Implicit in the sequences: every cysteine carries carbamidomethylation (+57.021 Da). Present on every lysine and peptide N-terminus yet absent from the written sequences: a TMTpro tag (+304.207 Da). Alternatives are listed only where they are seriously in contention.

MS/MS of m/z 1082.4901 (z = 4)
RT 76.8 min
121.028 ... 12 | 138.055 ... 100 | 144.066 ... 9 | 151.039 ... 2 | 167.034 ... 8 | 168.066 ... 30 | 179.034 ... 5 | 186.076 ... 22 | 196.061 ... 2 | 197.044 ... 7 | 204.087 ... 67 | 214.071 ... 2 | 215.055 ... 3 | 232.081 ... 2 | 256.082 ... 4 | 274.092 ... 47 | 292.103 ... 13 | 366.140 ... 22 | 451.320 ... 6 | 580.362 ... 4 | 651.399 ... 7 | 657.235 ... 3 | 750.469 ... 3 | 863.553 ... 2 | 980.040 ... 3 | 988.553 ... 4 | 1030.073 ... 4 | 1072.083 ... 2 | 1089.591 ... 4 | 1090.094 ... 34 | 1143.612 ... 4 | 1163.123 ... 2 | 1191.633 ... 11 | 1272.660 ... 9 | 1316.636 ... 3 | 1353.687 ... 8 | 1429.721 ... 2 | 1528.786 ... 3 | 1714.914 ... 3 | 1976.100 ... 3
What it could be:
1. N[Glycan:HexNAc4Hex5Fuc1NeuAc2]MTLFSDLVAEK	0.90
Molecular formula: C166[13C]14H294N22[15N]4O91S; Theoretical neutral mass: 4325.9249 Da; Error: +1.5 ppm; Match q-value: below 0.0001; Protein: Collagen alpha-2(VI) chain (COL6A2, P12110); Location: 785-796; Organism: Homo sapiens; Measured neutral mass: 4325.931 Da; Order not fixed by the main ion series: N1-D7
Ion assignments: 451.32 y1, 580.36 y2, 651.40 y3, 750.47 y4, 863.55 y5, 138.06 oxonium HexNAc fragment, 144.07 oxonium HexNAc fragment, 168.07 oxonium HexNAc-2H2O, 186.08 oxonium HexNAc-H2O, 204.09 oxonium HexNAc, 274.09 oxonium NeuAc-H2O, 292.10 oxonium NeuAc, 366.14 oxonium HexHexNAc, 657.24 oxonium HexHexNAcNeuAc, 988.55 Y0++, 1090.09 Y1++, 1163.12 Y1+Fuc++, 1191.63 Y2++, 1272.66 Y3++, 1353.69 Y4++, 1976.10 Y0

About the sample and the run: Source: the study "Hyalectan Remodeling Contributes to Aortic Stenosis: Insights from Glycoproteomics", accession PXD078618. Source species: Homo sapiens. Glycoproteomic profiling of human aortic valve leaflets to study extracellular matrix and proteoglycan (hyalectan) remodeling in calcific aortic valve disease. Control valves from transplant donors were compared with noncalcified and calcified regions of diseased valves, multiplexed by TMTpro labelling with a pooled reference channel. Sample details: material: aortic valve leaflet; extract: guanidine HCl extract, glycopeptide enriched (HILIC-Z); multiplexed groups: control valve, noncalcified and calcified regions of diseased valve, pooled reference. Protein cleavage by trypsin. Fragmentation was carried out by HCD, with Orbitrap Ascend as the instrument.